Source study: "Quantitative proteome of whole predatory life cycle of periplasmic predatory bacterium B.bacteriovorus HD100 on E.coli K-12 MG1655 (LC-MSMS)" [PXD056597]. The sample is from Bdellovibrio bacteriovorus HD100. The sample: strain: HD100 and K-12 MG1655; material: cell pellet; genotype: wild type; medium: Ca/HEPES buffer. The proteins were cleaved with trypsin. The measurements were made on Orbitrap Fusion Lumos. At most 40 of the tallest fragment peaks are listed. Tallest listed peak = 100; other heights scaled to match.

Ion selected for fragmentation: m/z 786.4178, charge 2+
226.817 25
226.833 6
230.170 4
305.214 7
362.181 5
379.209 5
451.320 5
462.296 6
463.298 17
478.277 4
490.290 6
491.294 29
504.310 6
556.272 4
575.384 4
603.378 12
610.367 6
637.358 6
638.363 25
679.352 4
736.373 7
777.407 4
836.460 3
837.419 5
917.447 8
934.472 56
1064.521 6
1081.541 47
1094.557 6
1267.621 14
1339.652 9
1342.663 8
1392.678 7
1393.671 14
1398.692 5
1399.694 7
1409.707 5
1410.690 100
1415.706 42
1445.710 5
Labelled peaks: 379.209 = y3; 478.277 = y4; 679.352 = y6; 736.373 = y7; 837.419 = y8; 934.472 = y9; 1081.541 = y10; 491.294 = b1; 638.363 = b2; 836.460 = b4; 1094.557 = b7; 362.181 = y3-17; 917.447 = y9-17; 1064.521 = y10-17; 463.298 = a1; 610.367 = a2; 777.407 = precursor-18^2; 556.272 = int. PTGSNV; 305.214 = tag ion
Peptide: (tmtpro)-WFPTGSNVGFR, confident, 99%
Chemical formula: C68[13C]7H107N17[15N]2O18; Precursor mass error: -0.4 ppm; Explained intensity: 46%; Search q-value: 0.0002; Protein's organism: Bdellovibrio bacteriovorus; Order not fixed by the main ion series: S6-N7, G9-R11